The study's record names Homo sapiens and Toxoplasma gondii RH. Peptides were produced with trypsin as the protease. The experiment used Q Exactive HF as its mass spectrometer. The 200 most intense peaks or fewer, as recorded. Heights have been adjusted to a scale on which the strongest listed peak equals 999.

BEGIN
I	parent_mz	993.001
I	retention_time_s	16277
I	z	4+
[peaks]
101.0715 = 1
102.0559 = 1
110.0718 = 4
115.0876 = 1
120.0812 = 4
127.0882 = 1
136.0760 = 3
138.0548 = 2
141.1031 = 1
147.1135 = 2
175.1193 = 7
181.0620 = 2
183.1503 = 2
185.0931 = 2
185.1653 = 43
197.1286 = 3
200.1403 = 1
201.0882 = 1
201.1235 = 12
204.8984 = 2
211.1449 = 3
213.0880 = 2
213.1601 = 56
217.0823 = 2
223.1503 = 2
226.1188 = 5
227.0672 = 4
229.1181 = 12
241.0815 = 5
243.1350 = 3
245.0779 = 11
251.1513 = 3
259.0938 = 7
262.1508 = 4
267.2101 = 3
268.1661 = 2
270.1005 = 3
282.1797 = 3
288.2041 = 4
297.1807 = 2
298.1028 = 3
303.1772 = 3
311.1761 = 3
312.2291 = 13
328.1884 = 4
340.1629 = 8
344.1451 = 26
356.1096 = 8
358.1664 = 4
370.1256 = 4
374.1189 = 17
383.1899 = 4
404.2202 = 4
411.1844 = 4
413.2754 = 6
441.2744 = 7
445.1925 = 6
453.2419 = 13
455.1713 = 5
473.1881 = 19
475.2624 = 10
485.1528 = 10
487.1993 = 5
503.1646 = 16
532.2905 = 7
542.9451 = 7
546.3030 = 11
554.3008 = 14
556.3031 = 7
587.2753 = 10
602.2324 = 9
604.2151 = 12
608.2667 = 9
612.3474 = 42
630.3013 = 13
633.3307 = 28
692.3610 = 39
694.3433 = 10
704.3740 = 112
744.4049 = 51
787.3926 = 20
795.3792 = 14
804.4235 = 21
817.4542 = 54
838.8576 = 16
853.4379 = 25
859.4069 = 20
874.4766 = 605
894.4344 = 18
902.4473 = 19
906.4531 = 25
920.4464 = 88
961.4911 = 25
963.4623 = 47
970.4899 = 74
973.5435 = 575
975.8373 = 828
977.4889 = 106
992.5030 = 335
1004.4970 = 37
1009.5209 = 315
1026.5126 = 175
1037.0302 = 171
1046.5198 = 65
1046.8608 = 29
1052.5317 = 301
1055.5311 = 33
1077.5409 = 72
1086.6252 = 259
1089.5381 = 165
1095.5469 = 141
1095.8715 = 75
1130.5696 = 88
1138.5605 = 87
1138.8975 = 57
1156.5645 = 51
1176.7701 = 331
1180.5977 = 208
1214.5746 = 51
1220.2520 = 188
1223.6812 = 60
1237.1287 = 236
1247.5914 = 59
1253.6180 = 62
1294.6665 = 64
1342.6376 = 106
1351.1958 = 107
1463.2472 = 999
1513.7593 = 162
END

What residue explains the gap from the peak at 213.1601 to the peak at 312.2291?
Peak-to-peak difference 99.0690; matches valine (V), residue mass 99.0684.

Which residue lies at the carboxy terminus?
Arginine (R)

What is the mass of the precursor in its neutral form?
A neutral mass of 3967.975 Da follows from (m/z − 1.00728) × 4.

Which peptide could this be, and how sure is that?
LVVEDEEETPQNLLTADRYEQLC[+57.0215]HLVGIASAATQR 0.99

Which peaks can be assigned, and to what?
175.12 -> y1; 303.18 -> y2; 404.22 -> y3; 475.26 -> y4; 546.30 -> y5; 633.33 -> y6; 704.37 -> y7; 817.45 -> y8; 874.48 -> y9; 973.54 -> y10; 1086.63 -> y11; 1223.68 -> y12; 612.35 -> y12++; 692.36 -> y13++; 1037.03 -> y18++; 1180.60 -> y21++; 787.39 -> y21+++; 1237.13 -> y22++; 1463.25 -> y26++; 975.84 -> y26+++; 1513.76 -> y27++; 1009.52 -> y27+++; 1052.53 -> y28+++; 1095.55 -> y29+++; 1138.56 -> y30+++; 213.16 -> b2; 312.23 -> b3; 441.27 -> b4; 556.30 -> b5; 804.42 -> y15-NH3++; 185.17 -> a2; 413.28 -> a4; 201.12 -> internal-VE-CO; 217.08 -> internal-ED-CO; 226.12 -> internal-PQ; 227.07 -> internal-ED-H2O; 229.12 -> internal-VE; 241.08 -> internal-EE-H2O; 245.08 -> internal-ED; 251.15 -> internal-HL; 259.09 -> internal-EE; 328.19 -> internal-VVE; 340.16 -> internal-PQN; 344.15 -> internal-VED; 356.11 -> internal-EDE-H2O; 374.12 -> internal-EDE; 453.24 -> internal-PQNL; 473.19 -> internal-VEDE; 503.16 -> internal-EDEE; 101.07 -> imm(Q); 102.06 -> imm(E); 110.07 -> imm(H); 136.08 -> imm(Y); 1138.90 -> y30+++ M+1